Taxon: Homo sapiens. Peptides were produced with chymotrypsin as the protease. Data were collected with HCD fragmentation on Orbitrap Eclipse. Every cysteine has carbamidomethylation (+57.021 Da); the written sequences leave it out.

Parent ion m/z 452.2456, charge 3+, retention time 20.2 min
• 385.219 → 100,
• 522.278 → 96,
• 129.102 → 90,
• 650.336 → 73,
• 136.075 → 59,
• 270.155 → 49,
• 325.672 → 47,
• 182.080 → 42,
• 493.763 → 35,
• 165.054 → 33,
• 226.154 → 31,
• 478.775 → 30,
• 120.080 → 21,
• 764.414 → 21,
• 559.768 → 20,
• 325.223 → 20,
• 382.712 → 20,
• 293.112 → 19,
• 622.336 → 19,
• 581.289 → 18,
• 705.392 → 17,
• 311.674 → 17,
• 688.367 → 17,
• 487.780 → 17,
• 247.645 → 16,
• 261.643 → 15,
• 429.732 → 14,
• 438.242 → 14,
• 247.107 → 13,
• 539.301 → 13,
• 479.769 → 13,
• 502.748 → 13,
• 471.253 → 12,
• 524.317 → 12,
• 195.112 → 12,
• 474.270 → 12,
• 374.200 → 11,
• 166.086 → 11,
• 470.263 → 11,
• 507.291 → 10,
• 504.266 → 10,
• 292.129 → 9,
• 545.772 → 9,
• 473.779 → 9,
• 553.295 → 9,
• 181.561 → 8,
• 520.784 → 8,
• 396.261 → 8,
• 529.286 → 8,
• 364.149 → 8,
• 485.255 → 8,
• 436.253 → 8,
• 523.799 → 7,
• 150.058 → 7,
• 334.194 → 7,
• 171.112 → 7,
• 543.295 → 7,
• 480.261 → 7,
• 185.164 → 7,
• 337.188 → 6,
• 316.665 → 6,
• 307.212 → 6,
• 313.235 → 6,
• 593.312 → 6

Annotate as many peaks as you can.
182.080 is y1, 705.392 is y6, 385.219 is b3, 522.278 is b4, 261.643 is b4²⁺, 650.336 is b5, 325.672 is b5²⁺, 374.200 is b6²⁺, 438.242 is b7²⁺, 487.780 is b8²⁺, 292.129 is y2-H2O, 293.112 is y2-NH3, 364.149 is y3-NH3, 688.367 is y6-NH3, 504.266 is b4-H2O, 316.665 is b5-H2O²⁺, 429.732 is b7-NH3²⁺, 478.775 is b8-H2O²⁺, 171.112 is internal VA, 226.154 is internal PK, 325.223 is internal PKV, 396.261 is internal PKVA, 524.317 is internal PKVAQ, 136.075 is imm Y

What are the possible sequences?
RIDHQPKVAQY
ID confidence: high
Also possible: none close

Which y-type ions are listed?
y1 and y6.

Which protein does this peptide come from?
Ras-specific guanine nucleotide-releasing factor 2 (RASGRF2, O14827), residues 1201 to 1211.